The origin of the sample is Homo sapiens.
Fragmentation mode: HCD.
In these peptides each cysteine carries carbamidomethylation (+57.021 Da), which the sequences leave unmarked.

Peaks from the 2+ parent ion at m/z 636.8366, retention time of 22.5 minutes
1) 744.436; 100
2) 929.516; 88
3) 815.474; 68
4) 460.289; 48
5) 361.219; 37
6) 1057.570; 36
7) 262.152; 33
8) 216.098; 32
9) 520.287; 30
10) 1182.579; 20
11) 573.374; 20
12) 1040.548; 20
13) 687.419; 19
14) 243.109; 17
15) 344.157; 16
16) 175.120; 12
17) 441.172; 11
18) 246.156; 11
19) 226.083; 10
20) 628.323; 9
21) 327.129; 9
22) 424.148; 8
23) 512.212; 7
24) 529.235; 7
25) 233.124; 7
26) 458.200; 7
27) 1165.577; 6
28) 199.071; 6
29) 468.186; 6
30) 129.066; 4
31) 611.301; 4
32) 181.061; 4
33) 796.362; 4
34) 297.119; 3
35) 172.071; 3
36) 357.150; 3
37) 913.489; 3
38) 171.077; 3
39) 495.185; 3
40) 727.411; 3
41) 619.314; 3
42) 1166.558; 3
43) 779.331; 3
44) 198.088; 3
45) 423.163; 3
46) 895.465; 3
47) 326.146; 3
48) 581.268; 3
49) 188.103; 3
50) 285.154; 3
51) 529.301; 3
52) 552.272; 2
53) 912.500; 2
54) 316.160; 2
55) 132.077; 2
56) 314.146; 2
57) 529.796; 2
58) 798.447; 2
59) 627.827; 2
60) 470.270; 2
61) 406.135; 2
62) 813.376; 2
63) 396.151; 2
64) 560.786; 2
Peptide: TNQNAGNIVVSR
How sure: 99%
Not ruled out: none
Modified residues: none; Formula: C51H89N19O19; Calculated monoisotopic mass: 1271.6582 Da; Matched intensity: 85%; Bonds covered: 10 of 11; Observed mass: 1271.659 Da; Order not shown by the fragments: T1-N2
Identified fragments:
ion	m/z
int AG	129.066
int GN	172.071
y1	175.120
a2	188.103
b2-H2O	198.088
b2-NH3	199.071
b2	216.098
int NQ	243.109
y2	262.152
int GNI	285.154
int QNA	314.146
a3	316.160
b3-H2O	326.146
b3-NH3	327.129
b3	344.157
int NQN	357.150
y3	361.219
b4-NH3	441.172
b4	458.200
y4	460.289
b5-NH3	512.212
y10-H2O^2+	520.287
b5	529.235
y5	573.374
parent-H2O^2+	627.827
parent-NH3^2+	628.323
y6	687.419
y7-NH3	727.411
y7	744.436
b8-NH3	796.362
y8-NH3	798.447
b8	813.376
y8	815.474
y9-NH3	912.500
y9	929.516
y10-NH3	1040.548
y10	1057.570